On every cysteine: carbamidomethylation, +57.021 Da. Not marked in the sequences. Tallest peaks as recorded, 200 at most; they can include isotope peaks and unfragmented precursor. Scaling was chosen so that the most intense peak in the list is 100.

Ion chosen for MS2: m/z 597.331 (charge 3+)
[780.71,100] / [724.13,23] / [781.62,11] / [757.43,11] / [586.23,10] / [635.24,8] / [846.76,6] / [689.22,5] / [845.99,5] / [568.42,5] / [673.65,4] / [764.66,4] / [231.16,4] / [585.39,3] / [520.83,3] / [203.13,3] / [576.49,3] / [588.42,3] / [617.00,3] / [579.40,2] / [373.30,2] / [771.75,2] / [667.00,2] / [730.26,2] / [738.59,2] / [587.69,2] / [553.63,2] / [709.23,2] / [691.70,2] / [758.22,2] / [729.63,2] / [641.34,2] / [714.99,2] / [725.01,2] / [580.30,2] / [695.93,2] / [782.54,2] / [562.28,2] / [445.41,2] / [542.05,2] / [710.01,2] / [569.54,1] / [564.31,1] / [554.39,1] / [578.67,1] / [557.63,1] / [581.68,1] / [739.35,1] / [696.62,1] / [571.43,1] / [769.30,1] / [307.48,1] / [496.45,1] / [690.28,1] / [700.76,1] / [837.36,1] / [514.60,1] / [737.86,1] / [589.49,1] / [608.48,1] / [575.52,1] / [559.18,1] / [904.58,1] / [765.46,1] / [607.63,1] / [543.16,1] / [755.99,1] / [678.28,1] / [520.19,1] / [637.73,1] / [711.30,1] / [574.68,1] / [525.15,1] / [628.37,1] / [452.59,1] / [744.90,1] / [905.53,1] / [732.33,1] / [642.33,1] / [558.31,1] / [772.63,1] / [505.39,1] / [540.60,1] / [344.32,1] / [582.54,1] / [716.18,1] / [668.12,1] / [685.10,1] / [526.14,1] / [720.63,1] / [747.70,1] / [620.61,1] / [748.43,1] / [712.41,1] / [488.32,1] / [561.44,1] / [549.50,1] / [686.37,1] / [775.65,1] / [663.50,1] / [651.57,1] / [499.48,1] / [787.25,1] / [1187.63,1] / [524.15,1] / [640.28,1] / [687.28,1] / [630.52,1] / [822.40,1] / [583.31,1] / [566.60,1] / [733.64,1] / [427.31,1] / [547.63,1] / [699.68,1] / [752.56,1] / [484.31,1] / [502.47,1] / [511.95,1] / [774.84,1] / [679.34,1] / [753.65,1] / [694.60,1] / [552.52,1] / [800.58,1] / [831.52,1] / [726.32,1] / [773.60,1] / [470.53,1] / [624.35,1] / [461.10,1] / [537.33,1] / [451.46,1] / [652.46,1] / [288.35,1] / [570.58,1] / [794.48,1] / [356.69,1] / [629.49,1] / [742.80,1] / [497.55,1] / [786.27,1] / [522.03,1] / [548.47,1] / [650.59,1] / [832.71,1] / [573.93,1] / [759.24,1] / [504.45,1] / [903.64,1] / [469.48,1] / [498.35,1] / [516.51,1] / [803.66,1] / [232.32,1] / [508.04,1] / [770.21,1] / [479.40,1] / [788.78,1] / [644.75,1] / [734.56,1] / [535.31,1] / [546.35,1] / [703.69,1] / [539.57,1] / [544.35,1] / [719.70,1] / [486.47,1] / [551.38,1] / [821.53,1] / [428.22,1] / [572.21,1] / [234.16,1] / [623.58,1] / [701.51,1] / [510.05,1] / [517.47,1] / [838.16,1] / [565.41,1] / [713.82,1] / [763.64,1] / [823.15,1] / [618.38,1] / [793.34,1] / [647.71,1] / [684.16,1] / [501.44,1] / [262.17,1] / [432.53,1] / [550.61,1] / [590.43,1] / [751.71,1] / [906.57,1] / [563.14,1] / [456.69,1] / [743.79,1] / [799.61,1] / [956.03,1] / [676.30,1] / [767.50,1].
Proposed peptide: VMITLQLFDKIDPEK, 99%
Mods: none
Molecular formula: C82H136N18O24S
Monoisotopic mass: 1788.9696 Da
Matched intensity: 46%
Cleavages seen: 7 of 14
Precursor neutral mass: 1788.971 Da
Order taken from the database: Q6-D12, E14-K15
Matched peaks: y13²⁺ (780.71); y12²⁺ (724.13); b13²⁺ (757.43); b10-H2O²⁺ (586.23); y14²⁺ (845.99); y11²⁺ (673.65); b2 (231.16); y13³⁺ (520.83); a2 (203.13); y10²⁺ (617.00); y3 (373.30)

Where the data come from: The origin of the sample is Magallana gigas. Sample conditions: material: gill mitochondria; extract: phosphoprotein-enriched mitochondrial proteins. Cleavage enzyme: trypsin. Fragments were measured at unit resolution, so match them within 0.5 m/z.